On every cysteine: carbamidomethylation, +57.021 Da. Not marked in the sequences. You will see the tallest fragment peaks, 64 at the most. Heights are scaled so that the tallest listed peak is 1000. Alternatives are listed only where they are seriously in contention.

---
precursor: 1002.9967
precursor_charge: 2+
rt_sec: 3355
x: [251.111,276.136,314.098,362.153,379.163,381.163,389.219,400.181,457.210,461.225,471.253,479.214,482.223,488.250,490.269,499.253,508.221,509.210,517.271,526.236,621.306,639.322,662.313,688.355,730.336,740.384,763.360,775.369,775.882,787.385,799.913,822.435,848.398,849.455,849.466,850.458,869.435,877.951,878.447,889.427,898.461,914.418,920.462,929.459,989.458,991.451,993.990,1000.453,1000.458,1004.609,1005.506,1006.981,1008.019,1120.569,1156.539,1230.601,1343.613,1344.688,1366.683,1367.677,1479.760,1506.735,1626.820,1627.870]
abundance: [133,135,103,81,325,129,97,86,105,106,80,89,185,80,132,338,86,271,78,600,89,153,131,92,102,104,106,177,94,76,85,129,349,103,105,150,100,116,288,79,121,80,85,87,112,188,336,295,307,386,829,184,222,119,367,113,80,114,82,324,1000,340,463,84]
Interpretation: GVENVYTQHQPLLFQTM
Probability: 99%
Other contenders: nothing close
Error: +0.7 ppm | Explained intensity: 49% | Cleavages seen: 9 of 16 | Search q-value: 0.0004 | Protein match: Vacuolar protein sorting-associated protein 45 homolog (VPS45, O49048) | Cleavage: one end was not made by the enzyme
Fragment ions: 251.111 is y2, 379.163 is y3, 526.236 is y4, 639.322 is y5, 849.455 is y7, 1506.735 is y12, 400.181 is b4, 499.253 is b5, 662.313 is b6, 763.360 is b7, 1156.539 is b10, 1366.683 is b12, 1479.760 is b13, 740.384 is b13^2, 1626.820 is b14, 877.951 is b15^2, 508.221 is y4-H2O, 509.210 is y4-NH3, 621.306 is y5-H2O, 482.223 is b5-NH3, 869.435 is b15-NH3^2, 471.253 is a5, 993.990 is prec-H2O^2, 276.136 is internal FQ, 389.219 is internal LFQ, 490.269 is internal LFQT

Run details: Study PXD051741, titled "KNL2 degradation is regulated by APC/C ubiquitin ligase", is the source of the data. Sample source (organism): Arabidopsis thaliana. The sample: extract: IgG bead affinity purification, in-gel tryptic digest. The protein sample was treated with trypsin for digestion. MS/MS acquired on maXis.